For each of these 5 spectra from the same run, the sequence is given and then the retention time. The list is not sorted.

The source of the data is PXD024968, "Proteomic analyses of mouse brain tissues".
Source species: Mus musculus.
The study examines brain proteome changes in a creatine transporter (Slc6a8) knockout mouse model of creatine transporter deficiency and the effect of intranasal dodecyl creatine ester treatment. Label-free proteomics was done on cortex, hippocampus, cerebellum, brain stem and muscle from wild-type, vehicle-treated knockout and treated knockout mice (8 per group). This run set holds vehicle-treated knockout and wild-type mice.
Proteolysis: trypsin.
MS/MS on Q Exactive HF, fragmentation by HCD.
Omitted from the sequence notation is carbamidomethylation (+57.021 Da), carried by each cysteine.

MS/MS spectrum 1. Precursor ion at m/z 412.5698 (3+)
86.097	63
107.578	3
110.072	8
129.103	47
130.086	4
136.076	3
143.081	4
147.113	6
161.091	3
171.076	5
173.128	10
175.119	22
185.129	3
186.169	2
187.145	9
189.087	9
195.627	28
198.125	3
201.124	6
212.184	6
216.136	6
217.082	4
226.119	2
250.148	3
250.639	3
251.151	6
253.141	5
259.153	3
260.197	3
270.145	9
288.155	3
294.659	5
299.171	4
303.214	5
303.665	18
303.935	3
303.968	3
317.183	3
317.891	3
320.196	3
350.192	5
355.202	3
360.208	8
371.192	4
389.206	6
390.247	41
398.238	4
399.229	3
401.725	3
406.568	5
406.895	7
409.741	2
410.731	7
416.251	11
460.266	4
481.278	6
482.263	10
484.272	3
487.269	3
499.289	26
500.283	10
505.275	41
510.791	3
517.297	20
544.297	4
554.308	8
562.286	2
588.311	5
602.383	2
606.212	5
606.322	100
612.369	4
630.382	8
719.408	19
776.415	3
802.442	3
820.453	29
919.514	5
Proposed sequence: KSTVTITDSKR
Chance of being right: 99%
Identified fragments: Imm-L/I 86.097 | int ST-CO 161.091 | int ST-H2O 171.076 | int TV-CO 173.128 | y1 175.119 | int ST 189.087 | y3^2 195.627 | b2-H2O 198.125 | int TV 201.124 | b2 216.136 | int TD 217.082 | b5-H2O^2 250.148 | b5-NH3^2 250.639 | y4^2 253.141 | b5^2 259.153 | int STV-H2O 270.145 | int STV 288.155 | y5-H2O^2 294.659 | b3-H2O 299.171 | y2 303.214 | y5^2 303.665 | b3 317.183 | y6^2 360.208 | int STVT 389.206 | y3 390.247 | b4-H2O 398.238 | b4-NH3 399.229 | y7-H2O^2 401.725 | precursor-H2O^3 406.568 | precursor-NH3^3 406.895 | y7^2 410.731 | b4 416.251 | y8^2 460.266 | y4-H2O 487.269 | b5-H2O 499.289 | y4 505.275 | y9^2 510.791 | b5 517.297 | y10^2 554.308 | y5-H2O 588.311 | y5 606.322 | b6-H2O 612.369 | b6 630.382 | y6 719.408 | y7-H2O 802.442 | y7 820.453 | y8 919.514
Retention time: 9.7 min

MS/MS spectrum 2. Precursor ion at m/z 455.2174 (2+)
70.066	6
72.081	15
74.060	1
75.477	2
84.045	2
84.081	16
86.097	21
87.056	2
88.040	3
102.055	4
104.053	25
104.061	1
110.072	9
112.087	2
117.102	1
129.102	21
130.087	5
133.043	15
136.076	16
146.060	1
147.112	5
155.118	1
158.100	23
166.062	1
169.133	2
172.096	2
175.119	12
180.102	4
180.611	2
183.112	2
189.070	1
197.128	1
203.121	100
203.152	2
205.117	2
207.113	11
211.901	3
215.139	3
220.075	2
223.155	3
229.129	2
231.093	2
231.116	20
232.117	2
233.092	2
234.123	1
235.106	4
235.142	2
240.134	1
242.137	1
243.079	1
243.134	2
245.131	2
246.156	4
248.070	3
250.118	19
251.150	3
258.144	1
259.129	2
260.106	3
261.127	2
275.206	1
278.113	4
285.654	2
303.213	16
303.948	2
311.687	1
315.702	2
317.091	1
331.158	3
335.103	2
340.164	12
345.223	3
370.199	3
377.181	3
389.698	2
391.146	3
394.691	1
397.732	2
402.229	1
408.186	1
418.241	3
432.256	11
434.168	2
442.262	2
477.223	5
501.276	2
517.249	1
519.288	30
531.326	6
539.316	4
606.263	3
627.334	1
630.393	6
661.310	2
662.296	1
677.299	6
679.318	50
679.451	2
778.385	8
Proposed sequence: MVCSSVAR
Chance of being right: 99%
Identified fragments: Imm-V 72.081 | Imm-M 104.053 | Imm-R-NH3 112.087 | Imm-C(cam) 133.043 | y1 175.119 | a2 203.121 | int CS-CO 220.075 | y2-NH3 229.129 | b2 231.116 | int SVA-H2O 240.134 | y2 246.156 | int CS 248.070 | int SVA 258.144 | int VC 260.106 | int CSS-H2O 317.091 | y6-H2O^2 331.158 | int CSS 335.103 | y6^2 340.164 | y3 345.223 | y7^2 389.698 | b3 391.146 | y4 432.256 | int VCSS 434.168 | y5-H2O 501.276 | y5 519.288 | y6-H2O 661.310 | y6-NH3 662.296 | y6 679.318 | y7 778.385
Further peaks fit a co-eluting peptide: NYVIDKR (2+, m/z 454.25): b2 278.113 | y2 303.213 | b3 377.181 | y3 418.241 | y4 531.326 | y5 630.393
Retention time: 16.0 min

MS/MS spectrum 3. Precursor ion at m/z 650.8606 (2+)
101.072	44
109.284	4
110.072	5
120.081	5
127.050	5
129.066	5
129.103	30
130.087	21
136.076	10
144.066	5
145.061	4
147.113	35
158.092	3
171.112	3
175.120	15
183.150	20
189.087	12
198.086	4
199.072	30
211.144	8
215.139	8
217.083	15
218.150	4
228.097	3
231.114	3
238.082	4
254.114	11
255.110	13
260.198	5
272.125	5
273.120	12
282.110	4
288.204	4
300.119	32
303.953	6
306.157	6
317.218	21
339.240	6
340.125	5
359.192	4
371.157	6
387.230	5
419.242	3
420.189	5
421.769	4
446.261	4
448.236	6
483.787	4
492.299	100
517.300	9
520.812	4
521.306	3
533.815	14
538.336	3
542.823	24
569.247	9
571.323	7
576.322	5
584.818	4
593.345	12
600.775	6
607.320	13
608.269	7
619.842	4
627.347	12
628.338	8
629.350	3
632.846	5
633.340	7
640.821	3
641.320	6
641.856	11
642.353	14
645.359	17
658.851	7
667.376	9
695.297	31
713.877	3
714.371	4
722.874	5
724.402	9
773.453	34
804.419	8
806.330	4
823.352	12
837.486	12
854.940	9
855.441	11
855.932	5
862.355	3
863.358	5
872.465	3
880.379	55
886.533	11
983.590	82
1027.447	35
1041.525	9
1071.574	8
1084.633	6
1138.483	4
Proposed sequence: DTTPIKQAEGIK
Chance of being right: 99%
Identified fragments: Imm-Q 101.072 | y1-H2O 129.103 | y1-NH3 130.087 | y1 147.113 | int GI 171.112 | int PI-CO 183.150 | a2 189.087 | b2-H2O 199.072 | int PI 211.144 | b2 217.083 | y2 260.198 | b3-H2O 300.119 | y3 317.218 | int PIK 339.240 | y7^2 387.230 | y4 446.261 | y9-NH3^2 483.787 | y9^2 492.299 | y5 517.300 | y10-H2O^2 533.815 | int PIKQA 538.336 | y10^2 542.823 | y11^2 593.345 | y6-H2O 627.347 | y6-NH3 628.338 | precursor-H2O^2 641.856 | precursor-NH3^2 642.353 | y6 645.359 | int PIKQAE 667.376 | y7 773.453 | y8 886.533 | y9 983.590 | b10 1041.525 | y10 1084.633
Retention time: 27.7 min

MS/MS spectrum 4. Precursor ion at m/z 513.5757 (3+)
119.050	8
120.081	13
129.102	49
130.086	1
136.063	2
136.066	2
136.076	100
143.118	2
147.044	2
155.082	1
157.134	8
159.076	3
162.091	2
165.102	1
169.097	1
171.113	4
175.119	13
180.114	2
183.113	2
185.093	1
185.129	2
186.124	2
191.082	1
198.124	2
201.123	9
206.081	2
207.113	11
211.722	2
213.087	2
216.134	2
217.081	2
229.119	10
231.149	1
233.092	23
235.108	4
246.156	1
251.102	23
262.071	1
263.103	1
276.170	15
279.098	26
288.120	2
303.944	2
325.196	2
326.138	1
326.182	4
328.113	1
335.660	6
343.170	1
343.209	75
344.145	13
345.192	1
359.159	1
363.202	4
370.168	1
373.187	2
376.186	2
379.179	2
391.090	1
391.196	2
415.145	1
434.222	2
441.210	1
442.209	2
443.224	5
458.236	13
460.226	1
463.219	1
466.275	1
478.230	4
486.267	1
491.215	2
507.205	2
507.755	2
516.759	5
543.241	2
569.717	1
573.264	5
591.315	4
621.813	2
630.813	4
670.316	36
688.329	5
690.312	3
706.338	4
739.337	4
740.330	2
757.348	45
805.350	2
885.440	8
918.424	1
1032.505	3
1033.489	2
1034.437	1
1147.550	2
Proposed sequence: YDLDFKSPDDPAR
Chance of being right: 99%
Identified fragments: Imm-F 120.081 | Imm-Y 136.076 | int PA 169.097 | y1 175.119 | int SP 185.093 | int KS-H2O 198.124 | int DL-CO 201.123 | int PD 213.087 | int KS 216.134 | int DL 229.119 | int DF-CO 235.108 | y2 246.156 | a2 251.102 | int DF 263.103 | int FK 276.170 | b2 279.098 | y3-H2O 325.196 | y3-NH3 326.182 | int PDD 328.113 | y6^2 335.660 | y3 343.209 | int DLD 344.145 | int FKS-H2O 345.192 | int FKS 363.202 | y7-H2O^2 370.168 | int LDF 376.186 | y7^2 379.179 | int DFK 391.196 | int SPDD 415.145 | y8-H2O^2 434.222 | y4-NH3 441.210 | y8^2 443.224 | y4 458.236 | int DFKS 478.230 | int DLDF 491.215 | b4 507.205 | y9-H2O^2 507.755 | y9^2 516.759 | y5 573.264 | y11-H2O^2 621.813 | y11^2 630.813 | y6 670.316 | y12^2 688.329 | y7-H2O 739.337 | y7 757.348 | y8 885.440 | y9 1032.505
Retention time: 45.6 min

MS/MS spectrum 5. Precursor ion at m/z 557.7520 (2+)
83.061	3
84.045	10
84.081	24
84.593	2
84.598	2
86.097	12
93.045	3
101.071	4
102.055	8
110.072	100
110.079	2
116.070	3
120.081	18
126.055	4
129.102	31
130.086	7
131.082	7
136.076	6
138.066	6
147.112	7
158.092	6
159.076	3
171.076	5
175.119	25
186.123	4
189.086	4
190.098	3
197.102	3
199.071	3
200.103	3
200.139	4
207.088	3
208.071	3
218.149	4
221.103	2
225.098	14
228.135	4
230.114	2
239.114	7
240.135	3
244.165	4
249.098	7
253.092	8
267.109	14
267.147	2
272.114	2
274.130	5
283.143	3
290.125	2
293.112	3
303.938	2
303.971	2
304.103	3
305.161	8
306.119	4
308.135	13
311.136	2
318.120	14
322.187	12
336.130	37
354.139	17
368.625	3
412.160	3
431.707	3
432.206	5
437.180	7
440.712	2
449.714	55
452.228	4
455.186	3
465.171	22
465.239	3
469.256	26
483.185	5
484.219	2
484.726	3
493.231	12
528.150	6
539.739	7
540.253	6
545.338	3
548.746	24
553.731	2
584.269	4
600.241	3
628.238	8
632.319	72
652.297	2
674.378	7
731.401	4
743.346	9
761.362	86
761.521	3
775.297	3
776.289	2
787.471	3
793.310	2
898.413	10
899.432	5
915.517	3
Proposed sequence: ESHEYFFR
Chance of being right: 99%
Identified fragments: Imm-E-H2O 84.045 | a1 102.055 | Imm-H 110.072 | Imm-F 120.081 | Imm-Y 136.076 | y1-NH3 158.092 | y1 175.119 | a2 189.086 | int SH-CO 197.102 | b2-H2O 199.071 | int SH-H2O 207.088 | int SH 225.098 | int HE-CO 239.114 | int HE-H2O 249.098 | int HE 267.109 | int EY 293.112 | y2-NH3 305.161 | y2 322.187 | b3-H2O 336.130 | b3 354.139 | y6-H2O^2 440.712 | y6^2 449.714 | y3-NH3 452.228 | a4 455.186 | b4-H2O 465.171 | y3 469.256 | b4 483.185 | y7-H2O^2 484.219 | y7^2 493.231 | precursor-H2O^2 548.746 | b5-H2O 628.238 | y4 632.319 | y5-H2O 743.346 | y5 761.362 | b6 793.310 | y6 898.413
Retention time: 34.5 min